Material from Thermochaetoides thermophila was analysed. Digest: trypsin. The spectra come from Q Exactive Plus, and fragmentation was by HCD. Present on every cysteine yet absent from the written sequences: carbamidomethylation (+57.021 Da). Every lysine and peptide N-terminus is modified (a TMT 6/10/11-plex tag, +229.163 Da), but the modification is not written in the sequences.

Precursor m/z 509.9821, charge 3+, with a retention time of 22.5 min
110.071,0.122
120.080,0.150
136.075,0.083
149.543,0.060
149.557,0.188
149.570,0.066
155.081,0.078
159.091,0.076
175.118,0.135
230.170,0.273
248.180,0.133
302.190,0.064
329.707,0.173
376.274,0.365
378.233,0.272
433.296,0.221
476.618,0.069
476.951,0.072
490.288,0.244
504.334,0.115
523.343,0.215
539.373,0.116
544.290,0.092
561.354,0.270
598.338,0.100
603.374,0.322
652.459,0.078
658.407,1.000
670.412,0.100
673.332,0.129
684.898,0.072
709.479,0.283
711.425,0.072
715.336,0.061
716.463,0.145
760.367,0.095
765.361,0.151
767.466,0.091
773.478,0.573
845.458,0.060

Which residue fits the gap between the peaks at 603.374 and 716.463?
A gap of 113.089 fits leucine or isoleucine (L/I), residue mass 113.084.

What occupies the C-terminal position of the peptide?
The residue is lysine (K).

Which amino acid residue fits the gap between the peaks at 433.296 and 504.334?
The match is alanine (A): gap 71.038, residue mass 71.037.

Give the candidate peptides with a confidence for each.
M(+15.99)ILIGPPGAGK (confidence 0.99)

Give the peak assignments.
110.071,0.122 [?]
120.080,0.150 [?]
136.075,0.083 [?]
149.543,0.060 [?]
149.557,0.188 [?]
149.570,0.066 [?]
155.081,0.078 [int. GP]
159.091,0.076 [?]
175.118,0.135 [?]
230.170,0.273 [cleaved tag]
248.180,0.133 [?]
302.190,0.064 [?]
329.707,0.173 [y5++]
376.274,0.365 [y1]
378.233,0.272 [y6++]
433.296,0.221 [y2]
476.618,0.069 [?]
476.951,0.072 [?]
490.288,0.244 [b2]
504.334,0.115 [y3]
523.343,0.215 [?]
539.373,0.116 [b3-CH4SO]
544.290,0.092 [?]
561.354,0.270 [y4]
598.338,0.100 [?]
603.374,0.322 [b3]
652.459,0.078 [b4-CH4SO]
658.407,1.000 [y5]
670.412,0.100 [?]
673.332,0.129 [?]
684.898,0.072 [?]
709.479,0.283 [b5-CH4SO]
711.425,0.072 [?]
715.336,0.061 [?]
716.463,0.145 [b4]
760.367,0.095 [?]
765.361,0.151 [?]
767.466,0.091 [?]
773.478,0.573 [b5]
845.458,0.060 [?]

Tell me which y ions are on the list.
y1, y2, y3, y4, y5 and y6.